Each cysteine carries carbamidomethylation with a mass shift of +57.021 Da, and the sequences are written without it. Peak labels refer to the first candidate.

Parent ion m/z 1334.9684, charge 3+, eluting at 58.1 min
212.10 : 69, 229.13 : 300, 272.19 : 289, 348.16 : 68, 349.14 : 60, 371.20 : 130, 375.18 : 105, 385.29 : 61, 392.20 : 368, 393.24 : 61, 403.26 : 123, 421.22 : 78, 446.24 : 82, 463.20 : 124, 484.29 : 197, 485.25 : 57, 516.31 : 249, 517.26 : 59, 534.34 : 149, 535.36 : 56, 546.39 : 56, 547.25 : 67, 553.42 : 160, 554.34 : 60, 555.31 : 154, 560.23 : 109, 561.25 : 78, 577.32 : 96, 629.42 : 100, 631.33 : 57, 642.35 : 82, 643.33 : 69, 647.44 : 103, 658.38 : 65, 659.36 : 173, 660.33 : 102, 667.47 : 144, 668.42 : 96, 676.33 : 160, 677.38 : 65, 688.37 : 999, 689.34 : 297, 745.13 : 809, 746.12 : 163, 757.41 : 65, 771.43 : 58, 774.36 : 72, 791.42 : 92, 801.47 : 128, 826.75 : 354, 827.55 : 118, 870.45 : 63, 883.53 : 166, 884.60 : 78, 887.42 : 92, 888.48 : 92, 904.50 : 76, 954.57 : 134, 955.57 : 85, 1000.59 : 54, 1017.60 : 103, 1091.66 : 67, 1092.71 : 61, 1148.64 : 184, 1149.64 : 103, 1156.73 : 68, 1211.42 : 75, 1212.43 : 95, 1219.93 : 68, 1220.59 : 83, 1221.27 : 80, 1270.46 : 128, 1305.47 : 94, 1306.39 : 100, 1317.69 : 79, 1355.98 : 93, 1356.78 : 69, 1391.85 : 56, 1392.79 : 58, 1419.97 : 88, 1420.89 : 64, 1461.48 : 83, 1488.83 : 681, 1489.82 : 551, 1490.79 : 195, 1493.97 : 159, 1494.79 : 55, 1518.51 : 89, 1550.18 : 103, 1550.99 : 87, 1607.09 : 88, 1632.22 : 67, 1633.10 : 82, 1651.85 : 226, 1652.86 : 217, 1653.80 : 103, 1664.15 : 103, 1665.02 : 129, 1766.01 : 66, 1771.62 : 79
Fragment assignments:
272.19,y(2) +PR
385.29,y(3) +L
553.42,y(5) +PA
667.47,y(6) +N
883.53,y(8) +SE
954.57,y(9) +A
1091.66,y(10) +H
546.39,y(10)^2+
1148.64,y(11) +G
1391.85,y(13) +GW
1488.83,y(14) +P
745.13,y(14)^2+
1651.85,y(15) +Y
826.75,y(15)^2+
1156.73,y(21)^2+
771.43,y(21)^3+
1220.59,y(22)^2+ +Q
1270.46,y(23)^2+ +V
1493.97,y(27)^2+
1550.18,y(28)^2+ +I
1607.09,y(29)^2+ +I
229.13,b(2) +NN
392.20,b(3) +Y
463.20,b(4) +A
577.32,b(5) +N
676.33,b(6) +V
791.42,b(7) +D
904.50,b(8) +I
1017.60,b(9) +I
1317.69,y(12)-17
212.10,b(2)-17
375.18,b(3)-17
446.24,b(4)-17
560.23,b(5)-17
658.38,b(6)-18
659.36,b(6)-17
774.36,b(7)-17
887.42,b(8)-17
1000.59,b(9)-17
393.24,b(3) iso1
554.34,y(5) iso1
677.38,b(6) iso1
884.60,y(8) iso1
955.57,y(9) iso1
1149.64,y(11) iso1
1392.79,y(13) iso1
1489.82,y(14) iso1
1652.86,y(15) iso1
Likeliest peptide: NNYANVDIIM[Oxidation]QTAVQNSCN[Deamidated]AIYPGWGHASENPALPR - 30%; or NNYANVDIIM[Oxidation]QTAVQN[Deamidated]SCNAIYPGWGHASENPALPR - 25%; or NNYANVDIIM[Oxidation]QTAVQ[Deamidated]NSCNAIYPGWGHASENPALPR - 5%
The peaks do not settle the modification site.
Measured neutral mass: 4001.883 Da

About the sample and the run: organism=Trypanosoma brucei. The digest was prepared with trypsin. Data were collected with HCD fragmentation on Orbitrap Fusion Lumos. The fragment scans are low resolution (about ±0.5 m/z).